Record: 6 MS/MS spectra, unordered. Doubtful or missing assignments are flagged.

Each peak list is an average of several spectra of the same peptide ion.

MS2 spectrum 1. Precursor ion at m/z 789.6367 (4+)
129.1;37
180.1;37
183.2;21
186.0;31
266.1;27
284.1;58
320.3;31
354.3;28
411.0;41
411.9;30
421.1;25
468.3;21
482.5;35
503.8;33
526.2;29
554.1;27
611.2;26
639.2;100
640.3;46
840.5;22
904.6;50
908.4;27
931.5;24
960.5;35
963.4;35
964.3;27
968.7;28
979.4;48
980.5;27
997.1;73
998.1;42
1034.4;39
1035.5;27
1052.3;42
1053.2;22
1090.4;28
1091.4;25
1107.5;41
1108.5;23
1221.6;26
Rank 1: IM[Oxidation]IHQPLGGAQGQETDLEIQ[Deamidated]ANEMLHHK
Est. probability: 0.50
Alternatives: IM[Oxidation]IHQPLGGAQGQETDLEIQAN[Deamidated]EMLHHK (confidence 0.20); IM[Oxidation]IHQPLGGAQGQ[Deamidated]ETDLEIQANEMLHHK (confidence 0.10); IM[Oxidation]IHQPLGGAQ[Deamidated]GQETDLEIQANEMLHHK (confidence 0.05); other (confidence 0.15)
Annotated peaks for the leading candidate: y1-H2O = 129.1, y2-H2O = 266.1, y2 = 284.1, b5^2 = 320.3, y3 = 421.1, b9^2 = 482.5, y10^2 or a5 = 611.2, b5 = 639.2, b5 M+1 = 640.3, y14^2 = 840.5, y15^2 = 904.6, y7 = 908.4, b9 = 963.4, b9 M+1 = 964.3, y16^2 = 968.7, y8 = 979.4, y8 M+1 = 980.5, y17^2 = 997.1, b10 = 1034.4, b10 M+1 = 1035.5, y9-H2O = 1090.4, y10 = 1221.6

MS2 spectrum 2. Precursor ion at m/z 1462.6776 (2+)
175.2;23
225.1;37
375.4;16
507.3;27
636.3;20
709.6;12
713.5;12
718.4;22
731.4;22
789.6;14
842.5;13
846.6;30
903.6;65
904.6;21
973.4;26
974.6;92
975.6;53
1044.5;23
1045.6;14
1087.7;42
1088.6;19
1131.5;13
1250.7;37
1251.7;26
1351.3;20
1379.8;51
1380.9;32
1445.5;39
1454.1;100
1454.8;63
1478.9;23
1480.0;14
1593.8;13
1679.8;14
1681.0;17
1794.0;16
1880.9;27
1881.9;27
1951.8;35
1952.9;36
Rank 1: HSPMYDELASNSNVEYIAGGATQNSIR
Est. probability: 0.99
Annotated peaks: y1 = 175.2, b2 = 225.1, y3 = 375.4, b6-H2O = 713.5, y6 = 718.4, b6 = 731.4, y7 = 789.6, b7-H2O = 842.5, y8 = 846.6, y9 = 903.6, y9 M+1 = 904.6, b8 = 973.4, y10 = 974.6, y10 M+1 = 975.6, b9 = 1044.5, b9 M+1 = 1045.6, y11 = 1087.7, y11 M+1 = 1088.6, b10 = 1131.5, y12 = 1250.7, y12 M+1 = 1251.7, y13 = 1379.8, y13 M+1 = 1380.9, prec-H2O^2 = 1454.1, y14 = 1478.9, y14 M+1 = 1480.0, y16 = 1679.8, y16 M+1 = 1681.0, y17 = 1794.0, y18 = 1880.9, y18 M+1 = 1881.9

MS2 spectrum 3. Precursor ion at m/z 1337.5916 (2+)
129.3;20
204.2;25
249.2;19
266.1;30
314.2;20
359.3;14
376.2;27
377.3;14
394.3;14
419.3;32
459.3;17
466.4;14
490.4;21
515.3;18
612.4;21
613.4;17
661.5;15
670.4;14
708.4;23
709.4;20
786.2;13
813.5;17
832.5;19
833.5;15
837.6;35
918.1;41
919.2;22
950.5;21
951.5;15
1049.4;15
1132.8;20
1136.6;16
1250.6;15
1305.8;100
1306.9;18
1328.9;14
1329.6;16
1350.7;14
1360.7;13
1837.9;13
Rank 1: HQQ[Deamidated]AFGYSSEDVQM[Oxidation]VIESMASQGK
Est. probability: 0.75
Alternatives: HQQAFGYSSEDVQ[Deamidated]M[Oxidation]VIESMASQGK (confidence 0.20)
Annotated peaks for the leading candidate: y2 = 204.2, b2-NH3 = 249.2, b2 = 266.1, y3-H2O = 314.2, y4 = 419.3, b4 = 466.4, y5 = 490.4, b5 = 613.4, b6 = 670.4, y7 = 708.4, b14^2 = 813.5, b7 = 833.5, y8 = 837.6, y9 = 950.5, y9 M+1 = 951.5, b10 = 1136.6, prec-H2O^2 = 1328.9, b12 = 1350.7, b16 = 1837.9

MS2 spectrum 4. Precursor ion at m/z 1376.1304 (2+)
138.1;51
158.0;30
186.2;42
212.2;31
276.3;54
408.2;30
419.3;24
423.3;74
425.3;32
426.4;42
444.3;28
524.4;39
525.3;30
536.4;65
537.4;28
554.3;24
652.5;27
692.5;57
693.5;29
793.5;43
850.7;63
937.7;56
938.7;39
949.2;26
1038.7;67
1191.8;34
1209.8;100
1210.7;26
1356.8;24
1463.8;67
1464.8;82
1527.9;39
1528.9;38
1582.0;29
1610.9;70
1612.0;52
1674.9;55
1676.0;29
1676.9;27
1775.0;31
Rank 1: GTAVN[Deamidated]VQC[Carbamidomethyl]M[Oxidation]VFGNM[Oxidation]GNTSGTGVLFTR
Est. probability: 0.40
Alternatives: GTAVNVQC[Carbamidomethyl]M[Oxidation]VFGN[Deamidated]M[Oxidation]GNTSGTGVLFTR (confidence 0.40); GTAVNVQ[Deamidated]C[Carbamidomethyl]M[Oxidation]VFGNM[Oxidation]GNTSGTGVLFTR (confidence 0.15)
Annotated peaks for the leading candidate: b3-H2O = 212.2, y2 = 276.3, y3 = 423.3, b5 = 444.3, y4 = 536.4, y4 M+1 = 537.4, y6 = 692.5, y6 M+1 = 693.5, y7 = 793.5, y8 = 850.7, y9 = 937.7, y9 M+1 = 938.7, y10 = 1038.7, y12-H2O = 1191.8, y12 = 1209.8, y12 M+1 = 1210.7, y13 = 1356.8, y15 = 1527.9, y15 M+1 = 1528.9, y16 = 1674.9, y16 M+1 = 1676.0

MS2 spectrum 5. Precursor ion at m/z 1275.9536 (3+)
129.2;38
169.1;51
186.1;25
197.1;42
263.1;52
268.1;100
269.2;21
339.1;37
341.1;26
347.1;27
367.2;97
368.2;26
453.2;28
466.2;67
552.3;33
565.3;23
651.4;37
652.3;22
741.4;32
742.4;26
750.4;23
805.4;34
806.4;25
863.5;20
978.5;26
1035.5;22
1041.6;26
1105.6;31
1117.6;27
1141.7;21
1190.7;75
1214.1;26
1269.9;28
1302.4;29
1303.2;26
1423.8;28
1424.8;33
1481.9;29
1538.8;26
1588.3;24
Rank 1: GKPVAVVVLDGWGEANPDQ[Deamidated]YN[Deamidated]C[Carbamidomethyl]IHVAQTPVM[Oxidation]DSLK
Est. probability: 0.55
Alternatives: GKPVAVVVLDGWGEANPDQYN[Deamidated]C[Carbamidomethyl]IHVAQ[Deamidated]TPVM[Oxidation]DSLK (confidence 0.15); GKPVAVVVLDGWGEANPDQ[Deamidated]YNC[Carbamidomethyl]IHVAQ[Deamidated]TPVM[Oxidation]DSLK (confidence 0.10); GKPVAVVVLDGWGEAN[Deamidated]PDQYN[Deamidated]C[Carbamidomethyl]IHVAQTPVM[Oxidation]DSLK (confidence 0.05); other (confidence 0.15)
Annotated peaks for the leading candidate: y1-H2O = 129.2, b2-NH3 = 169.1, b2 = 186.1, y3 = 347.1, b5 = 453.2, b6 = 552.3, b7 = 651.4, b8 = 750.4, y7 = 805.4, b9 = 863.5, b10 = 978.5, b11 = 1035.5, y10 = 1105.6, y19^2 = 1117.6, prec-H2O^3 = 1269.9, y25^2 = 1424.8, y26^2 = 1481.9, y27^2 = 1538.8, y28^2 = 1588.3

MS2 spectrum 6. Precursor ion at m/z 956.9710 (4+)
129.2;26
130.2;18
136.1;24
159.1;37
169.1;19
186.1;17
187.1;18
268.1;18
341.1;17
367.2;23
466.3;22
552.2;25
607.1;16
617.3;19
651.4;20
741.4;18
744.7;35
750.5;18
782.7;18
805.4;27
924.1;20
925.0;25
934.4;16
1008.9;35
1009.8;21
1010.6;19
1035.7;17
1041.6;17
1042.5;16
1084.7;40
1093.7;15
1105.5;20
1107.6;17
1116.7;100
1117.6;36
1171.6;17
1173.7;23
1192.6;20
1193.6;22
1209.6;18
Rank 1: GKPVAVVVLDGWGEAN[Deamidated]PDQYNC[Carbamidomethyl]IHVAQTPVM[Oxidation]DSLK
Est. probability: 0.55
Alternatives: GKPVAVVVLDGWGEANPDQYN[Deamidated]C[Carbamidomethyl]IHVAQTPVM[Oxidation]DSLK (confidence 0.15); GKPVAVVVLDGWGEANPDQ[Deamidated]YNC[Carbamidomethyl]IHVAQTPVM[Oxidation]DSLK (confidence 0.15); other (confidence 0.15)
Annotated peaks for the leading candidate: immonium Y = 136.1, immonium W = 159.1, b2-NH3 = 169.1, b2 = 186.1, b6 = 552.2, b7 = 651.4, y19^3 = 744.7, b8 = 750.5, y7 = 805.4, b11 = 1035.7, y10 = 1105.5, y19-H2O^2 = 1107.6, y19^2 = 1116.7, y21^2 = 1209.6

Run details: The sample derives from Zea mays. For these spectra the fragmentation method was HCD. The fragment scans are low resolution (about ±0.5 m/z).